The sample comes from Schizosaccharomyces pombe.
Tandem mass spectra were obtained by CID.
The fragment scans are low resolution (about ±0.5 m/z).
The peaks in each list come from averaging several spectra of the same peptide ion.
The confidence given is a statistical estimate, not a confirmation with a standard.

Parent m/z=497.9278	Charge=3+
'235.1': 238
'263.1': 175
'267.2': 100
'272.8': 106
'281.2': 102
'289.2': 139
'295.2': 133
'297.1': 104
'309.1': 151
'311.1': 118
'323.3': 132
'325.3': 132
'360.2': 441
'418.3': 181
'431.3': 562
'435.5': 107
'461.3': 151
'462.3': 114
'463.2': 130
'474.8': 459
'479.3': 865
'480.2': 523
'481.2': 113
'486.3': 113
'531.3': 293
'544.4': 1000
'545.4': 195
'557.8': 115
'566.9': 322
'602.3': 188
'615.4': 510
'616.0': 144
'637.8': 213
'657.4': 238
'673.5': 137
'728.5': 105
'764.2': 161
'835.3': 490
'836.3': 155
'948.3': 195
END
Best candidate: DFDSAVEAIIAAAAK (very high)
Chemical formula: C66H106N16O23 | Theoretical neutral mass: 1490.7617 Da | Matched intensity: 67% | Order not shown by the fragments: D1-F2, D3-E7
Annotated peaks: y6 544.4, y5 431.3, y13^2 615.4, b8 835.3, b9^2 474.8, y4 360.2, b11^2 566.9, b10^2 531.3, a2 235.1, y7 657.4, b13^2 637.8, b9 948.3, y6+i 545.4, b12^2 602.3, b8^2 418.3, b2 263.1, b7 764.2, b8+i 836.3, y3 289.2, b14^2 673.5, y12^2 or b11-18^2 557.8, y6^2 272.8, y8 728.5